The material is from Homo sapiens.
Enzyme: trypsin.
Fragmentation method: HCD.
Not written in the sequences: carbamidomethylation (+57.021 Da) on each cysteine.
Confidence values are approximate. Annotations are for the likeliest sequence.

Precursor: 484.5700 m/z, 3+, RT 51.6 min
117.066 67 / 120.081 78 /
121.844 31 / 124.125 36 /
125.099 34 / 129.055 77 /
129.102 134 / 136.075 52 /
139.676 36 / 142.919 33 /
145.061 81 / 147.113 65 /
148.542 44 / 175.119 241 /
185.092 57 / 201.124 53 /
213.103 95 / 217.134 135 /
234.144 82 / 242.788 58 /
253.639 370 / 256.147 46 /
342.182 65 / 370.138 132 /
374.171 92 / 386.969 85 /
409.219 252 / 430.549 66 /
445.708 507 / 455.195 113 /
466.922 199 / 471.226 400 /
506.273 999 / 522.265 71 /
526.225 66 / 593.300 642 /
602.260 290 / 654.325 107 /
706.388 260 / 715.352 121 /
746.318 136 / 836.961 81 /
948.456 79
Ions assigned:
y1+ +R	175.12
y3+ +SF	409.22
y4+ +P	506.27
y4++	253.64
y5+ +S	593.30
y6+ +L	706.39
y11++	654.33
b2+ +GS	145.06
b7+	746.32
y8-H2O+	948.46
a2+	117.07
internal-SP	185.09
internal-LS	201.12
internal-PPF	342.18
internal-PFE	374.17
internal-PPFE	471.23
internal-PPFEM	602.26
internal-PPFEML	715.35
imm(F)	120.08
Potential peptides:
1. GSPPFEMLSPSFR: almost certain
Elemental formula: C66H98N16O19S
Calculated monoisotopic mass: 1450.6915 Da
Precursor mass error: -2.3 ppm
Share of listed intensity explained: 66%
From protein: Retinoic acid receptor gamma (RARG, P13631)
Taxon: Homo sapiens
Precursor neutral mass: 1450.688 Da
Order not fixed by the main ion series: G1-S2, P3-M7, S11-F12